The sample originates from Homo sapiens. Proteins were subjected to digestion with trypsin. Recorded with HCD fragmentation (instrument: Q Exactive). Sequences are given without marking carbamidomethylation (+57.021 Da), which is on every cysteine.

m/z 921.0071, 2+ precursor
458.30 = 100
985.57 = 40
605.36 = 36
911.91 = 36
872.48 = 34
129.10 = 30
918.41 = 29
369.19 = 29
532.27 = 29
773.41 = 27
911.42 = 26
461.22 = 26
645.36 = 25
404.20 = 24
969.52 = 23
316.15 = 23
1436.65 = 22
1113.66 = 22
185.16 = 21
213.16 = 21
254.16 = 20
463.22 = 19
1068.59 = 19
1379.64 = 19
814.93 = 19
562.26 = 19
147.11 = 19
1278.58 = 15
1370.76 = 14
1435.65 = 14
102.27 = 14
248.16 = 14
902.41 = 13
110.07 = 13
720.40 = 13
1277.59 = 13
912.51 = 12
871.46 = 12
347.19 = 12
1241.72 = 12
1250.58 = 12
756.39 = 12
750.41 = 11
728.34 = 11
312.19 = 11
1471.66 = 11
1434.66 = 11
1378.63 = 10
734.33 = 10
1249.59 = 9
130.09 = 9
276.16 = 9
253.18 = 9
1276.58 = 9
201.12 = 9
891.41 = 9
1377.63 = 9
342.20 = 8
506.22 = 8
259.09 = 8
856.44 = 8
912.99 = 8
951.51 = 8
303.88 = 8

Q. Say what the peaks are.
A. 147.11 y(1), 276.16 y(2), 347.19 y(3), 532.27 y(5), 645.36 y(6), 773.41 y(7), 872.48 y(8), 985.57 y(9), 1113.66 y(10), 1241.72 y(11), 1370.76 y(12), 750.41 y(13)++, 814.93 y(14)++, 871.46 y(15)++, 213.16 b(2), 342.20 b(3), 728.34 b(6), 856.44 b(7), 969.52 b(8), 1068.59 b(9), 129.10 y(1)-H2O, 130.09 y(1)-NH3, 756.39 y(7)-NH3, 951.51 b(8)-H2O, 185.16 a(2)

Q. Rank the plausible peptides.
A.
1) VLEEEQKLVQLGQAEK - 99%

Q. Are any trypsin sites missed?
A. missed=1; after K7.

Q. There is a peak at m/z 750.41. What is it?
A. At m/z 750.41: y(13)++, corresponding to the last 13 residues (EEQKLVQLGQAEK), charge 2+.

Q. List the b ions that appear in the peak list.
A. b2, b3, b6, b7, b8 and b9.

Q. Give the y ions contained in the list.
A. y1, y2, y3, y5, y6, y7, y8, y9, y10, y11, y12, y13, y14 and y15.